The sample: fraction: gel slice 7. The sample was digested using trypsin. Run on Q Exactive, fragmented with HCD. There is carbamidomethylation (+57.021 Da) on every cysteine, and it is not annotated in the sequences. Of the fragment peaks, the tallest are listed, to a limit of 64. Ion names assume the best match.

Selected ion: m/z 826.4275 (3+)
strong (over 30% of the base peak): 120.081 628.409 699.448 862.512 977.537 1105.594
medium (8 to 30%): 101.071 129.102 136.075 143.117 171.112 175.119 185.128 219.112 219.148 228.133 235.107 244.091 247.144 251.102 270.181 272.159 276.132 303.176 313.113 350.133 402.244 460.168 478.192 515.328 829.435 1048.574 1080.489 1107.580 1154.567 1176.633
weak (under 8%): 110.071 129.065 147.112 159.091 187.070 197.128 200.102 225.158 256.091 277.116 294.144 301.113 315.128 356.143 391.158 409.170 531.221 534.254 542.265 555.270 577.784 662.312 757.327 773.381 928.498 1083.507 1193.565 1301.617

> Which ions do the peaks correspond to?
175.119 -> y1, 303.176 -> y3, 402.244 -> y4, 515.328 -> y5, 628.409 -> y6, 699.448 -> y7, 862.512 -> y8, 977.537 -> y9, 1048.574 -> y10, 1105.594 -> y11, 1176.633 -> y12, 171.112 -> b2, 270.181 -> b3, 542.265 -> b10 2+, 1154.567 -> b11, 577.784 -> b11 2+, 143.117 -> a2, 129.065 -> int AG, 185.128 -> int AL, 187.070 -> int AD, 200.102 -> int AGA, 219.112 -> int AF, 228.133 -> int VQ, 235.107 -> int YA, 244.091 -> int GAD, 276.132 -> int FAG, 315.128 -> int AGAD, 350.133 -> int ADY, 356.143 -> int PEE, 101.071 -> Imm-Q, 120.081 -> Imm-F, 136.075 -> Imm-Y

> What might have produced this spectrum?
GIVQSDKPEEAFAGADYALLVGAR (99%)

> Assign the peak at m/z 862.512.
Ion y8 is the peak at m/z 862.512: the last 8 residues (YALLVGAR), charge 1+.

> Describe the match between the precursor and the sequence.
A theoretical m/z of 826.4272 puts the error at +0.3 ppm.

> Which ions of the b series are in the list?
b2, b3, b10 and b11.